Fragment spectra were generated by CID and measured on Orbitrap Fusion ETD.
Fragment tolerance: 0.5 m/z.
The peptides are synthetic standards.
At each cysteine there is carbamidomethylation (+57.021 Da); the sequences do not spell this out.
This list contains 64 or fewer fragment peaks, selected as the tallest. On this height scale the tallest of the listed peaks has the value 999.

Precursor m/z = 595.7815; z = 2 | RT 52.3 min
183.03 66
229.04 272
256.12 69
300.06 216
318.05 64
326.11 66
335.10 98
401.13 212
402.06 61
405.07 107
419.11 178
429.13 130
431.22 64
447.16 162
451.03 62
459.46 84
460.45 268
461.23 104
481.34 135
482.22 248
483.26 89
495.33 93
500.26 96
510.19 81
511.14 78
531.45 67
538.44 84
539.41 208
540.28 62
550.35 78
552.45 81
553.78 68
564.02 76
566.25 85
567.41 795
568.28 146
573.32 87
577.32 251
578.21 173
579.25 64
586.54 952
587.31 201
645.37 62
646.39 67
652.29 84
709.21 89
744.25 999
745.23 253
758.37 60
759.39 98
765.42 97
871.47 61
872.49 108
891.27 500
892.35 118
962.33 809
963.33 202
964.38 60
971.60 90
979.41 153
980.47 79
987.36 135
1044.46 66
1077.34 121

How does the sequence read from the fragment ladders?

The precursor appears at m/z 595.7815 with charge 2+; its neutral mass is 1189.548 Da.

y-ion ladder, read starting at the C-terminus, from H2O plus a proton (19.018):
y? 335.10: +316.08 = tentatively C(+57.02) + R, order unknown
y? 482.22: +147.12 = F
y? 744.25: +262.03 = tentatively D + F, or D + M(+15.99), or M + M, or V + Y, order unknown
y? 891.27: +147.02 = F
y? 962.33: +71.06 = A
y? 1077.34: +115.01 = D
The whole peptide (MH+) lies 113.22 above the last y ion, matching L/I

b ladder (N-terminus first), start = proton (1.007):
b2 229.04: +228.03 = tentatively D + L/I, or E + V, or M + P, or N + N, order unknown
b3 300.06: +71.02 = A
b4 447.16: +147.10 = F
b6 709.21: +262.05 = tentatively D + F, or D + M(+15.99), or M + M, or V + Y, order unknown
b8 987.36: +278.15 = tentatively D + Y, or F + M, or M + M(+15.99), order unknown
b9 1044.46: +57.10 = G
(MH+ - H2O) less the final b ion: 128.09 = K/Q

Across the two ladders, b 987.36 to the complement of y 335.10: 130.90 = M

These steps get as far as LDAF{262.05}FMG(K/Q), leaving the gaps open. Each L may be isoleucine.

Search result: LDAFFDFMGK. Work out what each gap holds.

- FD: calculated 262.095, observed 262.05
The whole peptide comes to 1189.548 Da, against 1189.548 measured.

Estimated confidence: almost certain
Fragment annotation:
| m/z | ion |
|---|---|
| 335.10 | y3 |
| 482.22 | y4 |
| 744.25 | y6 |
| 891.27 | y7 |
| 962.33 | y8 |
| 1077.34 | y9 |
| 539.41 | y9++ |
| 229.04 | b2 |
| 300.06 | b3 |
| 447.16 | b4 |
| 709.21 | b6 |
| 987.36 | b8 |
| 1044.46 | b9 |
| 318.05 | y3-NH3 |
| 429.13 | b4-H2O |
| 419.11 | a4 |
| 566.25 | a5 |
| 586.54 | prec-H2O++ |
| 483.26 | y4 13C |
| 745.23 | y6 13C |
| 892.35 | y7 13C |
| 963.33 | y8 13C |